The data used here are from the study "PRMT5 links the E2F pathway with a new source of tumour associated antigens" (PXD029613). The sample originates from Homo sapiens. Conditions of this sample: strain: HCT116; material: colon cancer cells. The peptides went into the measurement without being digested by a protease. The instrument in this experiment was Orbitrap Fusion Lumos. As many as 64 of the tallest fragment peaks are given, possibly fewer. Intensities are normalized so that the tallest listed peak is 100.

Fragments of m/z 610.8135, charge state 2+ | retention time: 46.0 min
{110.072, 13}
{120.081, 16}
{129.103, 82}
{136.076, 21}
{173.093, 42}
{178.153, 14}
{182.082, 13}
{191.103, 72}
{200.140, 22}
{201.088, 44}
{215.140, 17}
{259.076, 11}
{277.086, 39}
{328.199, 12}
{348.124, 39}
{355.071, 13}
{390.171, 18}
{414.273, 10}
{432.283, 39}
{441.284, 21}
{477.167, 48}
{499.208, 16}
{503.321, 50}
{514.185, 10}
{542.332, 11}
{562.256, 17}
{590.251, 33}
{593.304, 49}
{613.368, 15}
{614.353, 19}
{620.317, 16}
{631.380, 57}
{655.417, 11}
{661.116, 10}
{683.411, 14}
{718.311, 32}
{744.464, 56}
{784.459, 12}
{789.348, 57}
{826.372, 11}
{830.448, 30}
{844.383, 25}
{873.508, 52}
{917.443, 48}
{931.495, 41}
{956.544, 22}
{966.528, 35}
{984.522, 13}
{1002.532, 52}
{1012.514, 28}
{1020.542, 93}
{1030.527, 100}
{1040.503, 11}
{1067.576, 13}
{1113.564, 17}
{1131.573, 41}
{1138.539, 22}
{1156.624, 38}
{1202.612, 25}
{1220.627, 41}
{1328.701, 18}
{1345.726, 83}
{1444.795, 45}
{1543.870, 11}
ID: AEM[+15.9949]ELQAKLTA (prob. 0.99)
Formula: C51H89N13O19S; Monoisotopic mass: 1219.6118 Da; Precursor error: +0.5 ppm; Explained intensity: 65%; Cleavages seen: 9 of 10; Protein: Homeobox protein TGIF1 (TGIF1, Q15583); Protein positions: 391-401; Protein's organism: Homo sapiens; Residues whose order the peaks leave open: A1-E2
Fragment annotation:
191.103  y(2)
432.283  y(4)
503.321  y(5)
631.380  y(6)
744.464  y(7)
873.508  y(8)
1020.542  y(9)
201.088  b(2)
348.124  b(3)
477.167  b(4)
590.251  b(5)
718.311  b(6)
789.348  b(7)
917.443  b(8)
1030.527  b(9)
1131.573  b(10)
414.273  y(4)-H2O
613.368  y(6)-H2O
614.353  y(6)-NH3
956.544  y(9)-CH4SO
1002.532  y(9)-H2O
966.528  b(9)-CH4SO
1012.514  b(9)-H2O
1067.576  b(10)-CH4SO
1113.564  b(10)-H2O
173.093  a(2)
562.256  a(5)
1220.627  p
200.140  int(AK)
215.140  int(LT)
259.076  int(EM[+15.9949]-H2O)
277.086  int(EM[+15.9949])
328.199  int(QAK)
390.171  int(M[+15.9949]EL)
441.284  int(LQAK)